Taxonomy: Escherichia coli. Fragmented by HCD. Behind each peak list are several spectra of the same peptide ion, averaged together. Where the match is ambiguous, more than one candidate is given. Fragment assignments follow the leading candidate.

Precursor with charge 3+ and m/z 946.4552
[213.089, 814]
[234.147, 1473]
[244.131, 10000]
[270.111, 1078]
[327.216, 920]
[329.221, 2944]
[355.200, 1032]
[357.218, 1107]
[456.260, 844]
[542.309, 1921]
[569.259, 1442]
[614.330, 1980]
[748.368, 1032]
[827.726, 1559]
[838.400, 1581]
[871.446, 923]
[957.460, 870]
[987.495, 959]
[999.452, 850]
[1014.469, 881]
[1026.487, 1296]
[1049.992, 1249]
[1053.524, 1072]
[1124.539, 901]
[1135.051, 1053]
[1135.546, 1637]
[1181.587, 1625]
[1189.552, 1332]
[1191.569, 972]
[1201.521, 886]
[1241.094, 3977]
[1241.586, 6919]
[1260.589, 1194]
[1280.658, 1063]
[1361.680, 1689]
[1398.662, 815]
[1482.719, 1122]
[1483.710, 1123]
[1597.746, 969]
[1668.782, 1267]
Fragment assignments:
| m/z | ion |
|---|---|
| 234.147 | y2 |
| 838.400 | y8 |
| 1053.524 | y10 |
| 1181.587 | y12 |
| 1280.658 | y13 |
| 1482.719 | y15 |
| 1597.746 | y16 |
| 1668.782 | y17 |
| 1014.469 | y20 2+ |
| 1049.992 | y21 2+ |
| 1135.051 | y23 2+ |
| 1241.094 | y25 2+ |
| 244.131 | b3 |
| 357.218 | b4 |
| 329.221 | a4 |
| 213.089 | PD internal |
| 270.111 | PDG internal |
| 569.259 | PDGLAD internal |
| 1135.546 | y23 2+ iso1 |
| 1241.586 | y25 2+ iso1 |
| 1483.710 | y15 iso1 |
Peptide call: SVGLPDGLADMLADSDVGASKGGLFDDSK - near certain
PTMs: none | Chemical formula: C120H193N31O46S | Monoisotopic mass: 2836.3437 Da | Bonds covered: 13 of 28 | From protein: Quinone oxidoreductase 2 (qorB, P39315) | Protein positions: 233-261 | Taxon: Escherichia coli